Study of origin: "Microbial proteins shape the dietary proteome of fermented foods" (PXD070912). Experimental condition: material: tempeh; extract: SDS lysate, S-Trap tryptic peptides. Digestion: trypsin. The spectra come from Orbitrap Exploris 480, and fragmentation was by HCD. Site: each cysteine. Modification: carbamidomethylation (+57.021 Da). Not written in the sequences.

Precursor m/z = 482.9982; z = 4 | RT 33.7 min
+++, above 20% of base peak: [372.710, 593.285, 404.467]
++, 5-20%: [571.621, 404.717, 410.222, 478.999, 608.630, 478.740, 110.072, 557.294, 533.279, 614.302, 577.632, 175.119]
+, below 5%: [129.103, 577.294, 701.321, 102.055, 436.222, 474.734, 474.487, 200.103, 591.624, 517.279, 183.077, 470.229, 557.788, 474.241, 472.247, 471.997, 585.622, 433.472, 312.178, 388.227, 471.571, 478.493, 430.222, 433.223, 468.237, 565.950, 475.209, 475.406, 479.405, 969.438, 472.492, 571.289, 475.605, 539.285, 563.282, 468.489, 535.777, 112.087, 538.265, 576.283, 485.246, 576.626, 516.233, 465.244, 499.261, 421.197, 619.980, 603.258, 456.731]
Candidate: AQDTREAAARDAREAAAR
Estimated probability: 0.99
Modified residues: none | Elemental formula: C75H129N31O29 | Theoretical neutral mass: 1927.9572 Da | Mass error: +3.3 ppm | Share of listed intensity explained: 68% | Bond coverage: 10 of 17 | Neutral mass: 1927.964 Da | Residues whose order the peaks leave open: T4-E6, A7-R10, A12-R13
Ions assigned:
y1: 175.119
y4: 388.227
y7²⁺: 372.710
y8²⁺: 430.222
y12³⁺: 410.222
y15⁴⁺: 404.467
y16³⁺: 577.294
y16⁴⁺: 433.223
y17³⁺: 619.980
b2: 200.103
b6: 701.321
b11²⁺: 593.285
b13³⁺: 471.571
b15³⁺: 538.265
b17³⁺: 585.622
y5-H2O: 499.261
b2-NH3: 183.077
precursor-H2O⁴⁺: 478.493
precursor-NH3⁴⁺: 478.740
immonium E: 102.055
immonium R-NH3: 112.087
y15⁴⁺ isotope: 404.717
y16⁴⁺ isotope: 433.472
y16³⁺ isotope: 577.632